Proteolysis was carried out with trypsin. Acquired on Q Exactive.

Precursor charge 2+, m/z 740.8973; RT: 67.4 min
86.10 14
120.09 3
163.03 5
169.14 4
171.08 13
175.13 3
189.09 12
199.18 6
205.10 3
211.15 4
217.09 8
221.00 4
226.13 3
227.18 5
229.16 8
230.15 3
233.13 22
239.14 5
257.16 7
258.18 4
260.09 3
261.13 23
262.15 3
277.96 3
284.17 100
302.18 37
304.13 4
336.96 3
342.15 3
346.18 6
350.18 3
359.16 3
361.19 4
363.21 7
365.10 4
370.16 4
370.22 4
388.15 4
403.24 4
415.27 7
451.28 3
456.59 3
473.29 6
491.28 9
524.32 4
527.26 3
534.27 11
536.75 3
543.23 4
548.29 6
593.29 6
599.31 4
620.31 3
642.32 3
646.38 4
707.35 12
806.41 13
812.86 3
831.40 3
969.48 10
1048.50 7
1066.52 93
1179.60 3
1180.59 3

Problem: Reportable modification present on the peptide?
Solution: Negative.

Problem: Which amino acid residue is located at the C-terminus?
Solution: R, that is, arginine.

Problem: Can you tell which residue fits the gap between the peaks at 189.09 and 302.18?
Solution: Measured gap 113.09 versus residue mass 113.08: a match to leucine or isoleucine (L/I).

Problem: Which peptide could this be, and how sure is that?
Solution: STLLPYVSEQTSR 0.99

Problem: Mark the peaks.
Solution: imm L/I = 86.10, b2-H2O = 171.08, y1 = 175.13, b2 = 189.09, LL-CO internal = 199.18, LP internal = 211.15, LL internal = 227.18, PY-CO internal = 233.13, PY internal = 261.13, y2 = 262.15, b3-H2O = 284.17, b3 = 302.18, y3-NH3 = 346.18, YVS internal = 350.18, EQT internal = 359.16, y3 = 363.21, b4 = 415.27, LPYV internal = 473.29, y4 = 491.28, y5 = 620.31, y6 = 707.35, y7 = 806.41, y8 = 969.48, y9-H2O = 1048.50, y9 = 1066.52, y10 = 1179.60, y10 isotope = 1180.59

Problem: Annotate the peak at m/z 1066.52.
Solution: mz=1066.52; ion=y9; description=the last 9 residues (PYVSEQTSR), charge 1+

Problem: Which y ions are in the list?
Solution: y1, y2, y3, y4, y5, y6, y7, y8, y9 and y10.